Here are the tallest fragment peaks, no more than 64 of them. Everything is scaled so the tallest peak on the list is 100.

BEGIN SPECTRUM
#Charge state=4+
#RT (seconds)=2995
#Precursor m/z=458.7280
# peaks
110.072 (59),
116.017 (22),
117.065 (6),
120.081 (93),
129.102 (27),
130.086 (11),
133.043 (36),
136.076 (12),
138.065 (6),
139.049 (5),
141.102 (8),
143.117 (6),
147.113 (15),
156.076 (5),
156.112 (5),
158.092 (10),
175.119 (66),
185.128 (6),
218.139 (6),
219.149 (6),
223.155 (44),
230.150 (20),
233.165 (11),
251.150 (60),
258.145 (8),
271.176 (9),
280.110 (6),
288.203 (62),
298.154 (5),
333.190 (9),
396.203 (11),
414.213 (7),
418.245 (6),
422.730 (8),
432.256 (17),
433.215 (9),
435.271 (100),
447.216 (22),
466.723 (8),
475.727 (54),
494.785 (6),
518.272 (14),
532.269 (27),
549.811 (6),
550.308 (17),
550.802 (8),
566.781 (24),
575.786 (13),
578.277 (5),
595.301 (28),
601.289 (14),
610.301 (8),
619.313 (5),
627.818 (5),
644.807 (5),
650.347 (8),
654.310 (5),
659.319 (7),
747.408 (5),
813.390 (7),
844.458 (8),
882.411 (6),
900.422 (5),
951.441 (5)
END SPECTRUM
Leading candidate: HLYTSGPHGLSSC(+57.02)FLR (prob. 99%)
Elemental formula: C81H122N24O23S; Calculated mass: 1830.8835 Da; Intensity explained: 71%; Bond coverage: 11 of 15; Species: Homo sapiens; Neutral mass: 1830.883 Da; Order taken from the database: H1-L2, T4-G6, P7-H8
Ions assigned:
* 175.119 = y1 +R
* 288.203 = y2 +L
* 435.271 = y3 +F
* 218.139 = y3^2
* 595.301 = y4 +C(+57.02)
* 298.154 = y4^2
* 251.150 = b2 +HL
* 414.213 = b3 +Y
* 659.319 = b6 +TSG
* 447.216 = b8^2 +PH
* 475.727 = b9^2 +G
* 532.269 = b10^2 +L
* 575.786 = b11^2 +S
* 158.092 = y1-NH3
* 271.176 = y2-NH3
* 418.245 = y3-NH3
* 578.277 = y4-NH3
* 433.215 = y7-NH3^2
* 396.203 = b3-H2O
* 466.723 = b9-H2O^2
* 566.781 = b11-H2O^2
* 610.301 = b12-H2O^2
* 223.155 = a2
* 258.145 = GLS internal
* 110.072 = immonium H
* 120.081 = immonium F
* 133.043 = immonium C(cam)
* 136.076 = immonium Y

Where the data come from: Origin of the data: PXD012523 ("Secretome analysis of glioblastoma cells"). The biological material was derived from Homo sapiens. Sample conditions: strain: LN308 glioblastoma cell line; material: conditioned medium (secretome); medium: serum-free DMEM; extract: ethanol-precipitated proteins, tryptic digest. The proteins had been digested by trypsin. Instrument used: Q Exactive. Fragmentation used: HCD.